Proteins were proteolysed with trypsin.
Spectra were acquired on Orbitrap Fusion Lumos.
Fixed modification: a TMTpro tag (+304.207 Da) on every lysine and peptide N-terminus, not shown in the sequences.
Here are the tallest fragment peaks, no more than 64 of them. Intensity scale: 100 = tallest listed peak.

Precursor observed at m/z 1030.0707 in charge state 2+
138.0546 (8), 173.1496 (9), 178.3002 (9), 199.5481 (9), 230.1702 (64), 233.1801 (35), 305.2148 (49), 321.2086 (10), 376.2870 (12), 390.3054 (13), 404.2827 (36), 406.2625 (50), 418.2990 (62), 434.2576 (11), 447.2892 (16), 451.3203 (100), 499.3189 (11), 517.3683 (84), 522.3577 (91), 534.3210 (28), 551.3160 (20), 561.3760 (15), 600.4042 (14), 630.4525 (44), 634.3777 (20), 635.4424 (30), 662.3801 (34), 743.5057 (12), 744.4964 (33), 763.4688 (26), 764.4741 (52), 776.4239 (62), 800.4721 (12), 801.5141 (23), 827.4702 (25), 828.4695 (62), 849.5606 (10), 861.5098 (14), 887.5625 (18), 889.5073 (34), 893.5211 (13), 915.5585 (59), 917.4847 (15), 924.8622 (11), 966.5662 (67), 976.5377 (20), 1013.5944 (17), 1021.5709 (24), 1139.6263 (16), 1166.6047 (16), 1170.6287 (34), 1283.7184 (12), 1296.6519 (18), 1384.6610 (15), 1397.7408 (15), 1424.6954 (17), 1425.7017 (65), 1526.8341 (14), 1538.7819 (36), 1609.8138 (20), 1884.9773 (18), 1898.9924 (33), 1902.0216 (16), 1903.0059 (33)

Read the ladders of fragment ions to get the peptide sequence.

Neutral precursor mass: 2058.127 Da, from m/z 1030.0707 at charge 2+.

y ladder as read from the C-terminus, with water plus a proton (19.018) as the base:
y1 451.3203: +432.3025 = K(+304.21)
y2 522.3577: +71.0374 = A
y3 635.4424: +113.0847 = L/I
y5 893.5211: +258.0787 = maybe E + E
y7 1170.6287: +277.1076 = a gap consistent with N + Y
y8 1283.7184: +113.0897 = L/I
MH+ exceeds the last y ion by 775.42, corresponding to residues not identified by this step

The b-ion series, read from the N-terminus, with a start of 1.007 (one proton):
b1 406.2625: +405.2552 = T with the terminal +304.21
b2 534.3210: +128.0585 = Q
b3 662.3801: +128.0591 = Q
b4 776.4239: +114.0438 = N
b5 889.5073: +113.0834 = L/I
b6 976.5377: +87.0304 = S
b7 1166.6047: +190.0670 = W(+3.99)
b9 1424.6954: +258.0907 = maybe E + E
The last b ion falls 616.43 short of MH+ minus water, which corresponds to residues not identified by this step

That gives TQQNLSW(+3.99)[gap 258.0907]LAK; these steps do not settle the rest. Any L could be I.

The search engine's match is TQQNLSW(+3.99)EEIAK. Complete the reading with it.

EE accounts for the 258.0907 gap (calc. 258.085).
The whole peptide comes to 2058.124 Da, against 2058.127 measured.

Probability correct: 0.90
Peak assignments: 305.2148 = tag ion, 406.2625 = b1, 451.3203 = y1, 522.3577 = y2, 534.3210 = b2, 635.4424 = y3, 662.3801 = b3, 776.4239 = b4, 861.5098 = a5, 889.5073 = b5, 893.5211 = y5, 976.5377 = b6, 1166.6047 = b7, 1170.6287 = y7, 1283.7184 = y8, 1424.6954 = b9